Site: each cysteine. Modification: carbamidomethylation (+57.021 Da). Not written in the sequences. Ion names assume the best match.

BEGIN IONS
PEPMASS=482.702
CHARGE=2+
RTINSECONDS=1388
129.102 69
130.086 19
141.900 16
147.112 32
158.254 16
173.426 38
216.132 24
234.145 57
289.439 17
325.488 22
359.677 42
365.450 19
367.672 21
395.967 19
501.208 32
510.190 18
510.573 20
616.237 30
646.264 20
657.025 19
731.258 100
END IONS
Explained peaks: y1 +K at 147.112; y2 +S at 234.145; y7^2+ at 367.672; b5 at 501.208; b6 +D at 616.237; b7 +D at 731.258; y1-H2O at 129.102; y1-NH3 at 130.086; y2-H2O at 216.132
First choice: DDGRGDDSK, 99%
Molecular formula: C35H57N13O19 | Monoisotopic mass: 963.3894 Da | Share of listed intensity explained: 59% | Cleavages seen: 5 of 8 | Source protein: G patch domain-containing protein 8 (GPATCH8, Q9UKJ3) | Measured neutral mass: 963.389 Da

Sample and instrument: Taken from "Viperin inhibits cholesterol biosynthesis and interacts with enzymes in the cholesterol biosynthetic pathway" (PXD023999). Source species: Homo sapiens. Experimental condition: strain: HEK293T; material: cells; genotype: 3x-FLAG empty vector; treatment: anti-FLAG pull-down; extract: anti-FLAG immunoprecipitation. Proteins were subjected to digestion with trypsin. These are HCD spectra acquired on Orbitrap Fusion.